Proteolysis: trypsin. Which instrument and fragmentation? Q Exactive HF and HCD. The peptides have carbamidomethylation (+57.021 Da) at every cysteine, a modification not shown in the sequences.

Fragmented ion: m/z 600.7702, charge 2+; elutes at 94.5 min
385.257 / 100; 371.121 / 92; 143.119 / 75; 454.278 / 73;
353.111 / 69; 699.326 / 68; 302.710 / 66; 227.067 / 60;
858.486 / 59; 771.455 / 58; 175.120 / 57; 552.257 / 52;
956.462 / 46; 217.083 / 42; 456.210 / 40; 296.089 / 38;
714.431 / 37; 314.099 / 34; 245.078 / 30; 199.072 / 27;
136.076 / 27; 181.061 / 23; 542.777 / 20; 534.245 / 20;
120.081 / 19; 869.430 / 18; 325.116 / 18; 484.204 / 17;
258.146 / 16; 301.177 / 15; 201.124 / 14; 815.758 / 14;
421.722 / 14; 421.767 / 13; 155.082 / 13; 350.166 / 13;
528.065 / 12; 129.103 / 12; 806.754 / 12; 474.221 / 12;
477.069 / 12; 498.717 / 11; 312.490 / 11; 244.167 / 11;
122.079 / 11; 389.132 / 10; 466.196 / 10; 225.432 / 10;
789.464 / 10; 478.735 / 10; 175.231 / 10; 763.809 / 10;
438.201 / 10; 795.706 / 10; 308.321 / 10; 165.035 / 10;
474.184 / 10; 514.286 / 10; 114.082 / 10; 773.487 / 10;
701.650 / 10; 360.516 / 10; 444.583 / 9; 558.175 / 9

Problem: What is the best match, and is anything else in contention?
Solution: EDSGLFS(ph)PIR
Estimated confidence: very strong, 99%
Close rivals: none

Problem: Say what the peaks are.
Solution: 175.120 is y1 | 385.257 is y3 | 552.257 is y4 | 699.326 is y5 | 350.166 is y5++ | 869.430 is y7 | 956.462 is y8 | 478.735 is y8++ | 245.078 is b2 | 389.132 is b4 | 454.278 is y4-H3PO4 | 534.245 is y4-H2O | 301.177 is y5-H3PO4++ | 714.431 is y6-H3PO4 | 771.455 is y7-H3PO4 | 858.486 is y8-H3PO4 | 227.067 is b2-H2O | 314.099 is b3-H2O | 371.121 is b4-H2O | 484.204 is b5-H2O | 217.083 is a2 | 258.146 is internal SGL | 120.081 is F immonium

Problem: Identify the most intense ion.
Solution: The ion y3 accounts for m/z 385.257: the last 3 residues (PIR), charge 1+.

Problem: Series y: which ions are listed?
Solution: y1, y3, y4, y5, y7 and y8.

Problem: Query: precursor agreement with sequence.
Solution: The computed m/z is 600.7685; the error is therefore +2.9 ppm.